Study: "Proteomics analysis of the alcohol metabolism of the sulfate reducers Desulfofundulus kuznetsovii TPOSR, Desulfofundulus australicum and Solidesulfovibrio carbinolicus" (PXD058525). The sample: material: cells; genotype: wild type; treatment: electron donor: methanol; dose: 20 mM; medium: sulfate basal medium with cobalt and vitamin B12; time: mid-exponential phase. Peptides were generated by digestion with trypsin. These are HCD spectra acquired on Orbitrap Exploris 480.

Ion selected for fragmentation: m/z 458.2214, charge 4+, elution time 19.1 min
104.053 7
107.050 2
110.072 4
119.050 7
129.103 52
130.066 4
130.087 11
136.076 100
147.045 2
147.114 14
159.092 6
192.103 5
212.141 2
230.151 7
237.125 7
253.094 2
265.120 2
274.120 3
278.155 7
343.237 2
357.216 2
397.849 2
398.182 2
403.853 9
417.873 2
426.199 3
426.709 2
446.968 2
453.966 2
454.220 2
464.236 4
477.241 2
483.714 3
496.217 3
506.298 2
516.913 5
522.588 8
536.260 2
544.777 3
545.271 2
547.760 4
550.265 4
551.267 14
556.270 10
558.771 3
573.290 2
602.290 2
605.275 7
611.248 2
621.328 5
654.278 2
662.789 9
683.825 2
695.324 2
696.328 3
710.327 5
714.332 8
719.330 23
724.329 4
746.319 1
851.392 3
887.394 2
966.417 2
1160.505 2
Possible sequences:
- YTKLDDKDHYSWMK [99%]
Theoretical neutral mass: 1828.8454 Da
Mass error: +6.0 ppm
Share of listed intensity explained: 86%
Bond coverage: 13 of 13
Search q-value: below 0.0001
Protein match: Periplasmic [NiFe] hydrogenase large subunit (C3Y92_13770, A0A4V0YR16)
Fragment assignments: 136.076 [imm. Y], 129.103 [y(1)-H2O], 719.330 [y(11)²⁺], 147.114 [y(1)], 551.267 [y(4)], 130.087 [y(1)-NH3], 556.270 [y(13)³⁺], 662.789 [y(10)²⁺], 403.853 [y(9)³⁺], 522.588 [y(12)³⁺], 714.332 [y(5)], 278.155 [y(2)], 104.053 [imm. M], 237.125 [a(2)], 605.275 [y(9)²⁺], 230.151 [TK internal], 159.092 [imm. W], 710.327 [y(11)-H2O²⁺], 621.328 [b(5)], 550.265 [b(9)-NH3²⁺], 547.760 [y(8)²⁺], 110.072 [imm. H], 464.236 [y(3)], 483.714 [y(7)²⁺], 851.392 [y(6)], 426.199 [y(6)²⁺], 558.771 [b(9)²⁺], 696.328 [y(5)-H2O], 274.120 [SW internal], 496.217 [DKDH internal], 966.417 [y(7)], 212.141 [TK-H2O internal], 357.216 [KLD internal], 654.278 [y(10)-NH3²⁺], 253.094 [DH internal], 343.237 [TKL internal], 265.120 [b(2)], 454.220 [p-NH3⁴⁺ iso1], 683.825 [b(11)²⁺], 453.966 [p-NH3⁴⁺], 506.298 [b(4)]